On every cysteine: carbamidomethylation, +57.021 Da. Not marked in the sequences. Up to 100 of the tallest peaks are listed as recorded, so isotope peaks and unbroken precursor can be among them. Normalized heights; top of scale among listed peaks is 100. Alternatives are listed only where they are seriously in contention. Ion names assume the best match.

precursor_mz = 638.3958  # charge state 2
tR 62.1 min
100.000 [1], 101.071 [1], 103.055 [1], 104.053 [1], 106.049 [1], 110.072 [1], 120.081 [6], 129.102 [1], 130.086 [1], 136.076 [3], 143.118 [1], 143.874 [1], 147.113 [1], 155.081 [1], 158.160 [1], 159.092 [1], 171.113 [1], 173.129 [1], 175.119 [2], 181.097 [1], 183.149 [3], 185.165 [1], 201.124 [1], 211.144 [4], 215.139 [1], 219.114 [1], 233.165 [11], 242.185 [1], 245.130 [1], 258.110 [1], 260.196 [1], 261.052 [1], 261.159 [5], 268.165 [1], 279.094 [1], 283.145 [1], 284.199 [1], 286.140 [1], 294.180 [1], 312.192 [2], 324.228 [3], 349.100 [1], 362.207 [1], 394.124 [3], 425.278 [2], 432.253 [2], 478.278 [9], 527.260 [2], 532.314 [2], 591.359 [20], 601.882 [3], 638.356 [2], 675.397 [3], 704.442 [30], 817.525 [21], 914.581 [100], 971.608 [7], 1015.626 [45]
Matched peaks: 175.12 y(1) +R, 478.28 y(4) +GFV, 591.36 y(5) +L, 704.44 y(6) +I, 817.53 y(7) +L, 914.58 y(8) +P, 1015.63 y(9) +T, 261.16 b(2) +FI, 362.21 b(3) +T, 233.17 a(2), 143.12 int LG-CO, 171.11 int LG, 183.15 int PL-CO, 211.14 int PL, 215.14 int IT, 284.20 int ILG, 294.18 int ITP-H2O, 312.19 int ITP, 324.23 int PLI, 120.08 F immonium
Best match: FITPLILGFVR, high
Calculated monoisotopic mass: 1274.7751 Da
Mass error: +1.5 ppm
Explained intensity: 85%
Bonds covered: 7 of 10
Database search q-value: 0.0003
Order not shown by the fragments: F1-I2, G8-V10

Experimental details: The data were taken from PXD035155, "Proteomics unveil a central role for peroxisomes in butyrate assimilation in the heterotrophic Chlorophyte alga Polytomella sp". Sampled organism(s): Polytomella sp. SAG 198.80. Conditions of this sample: strain: SAG 198.80; material: cells; medium: HAP medium with acetate (1 gC/L); time: exponential growth phase. Protein digestion was performed with trypsin. The instrument in this experiment was Q Exactive HF.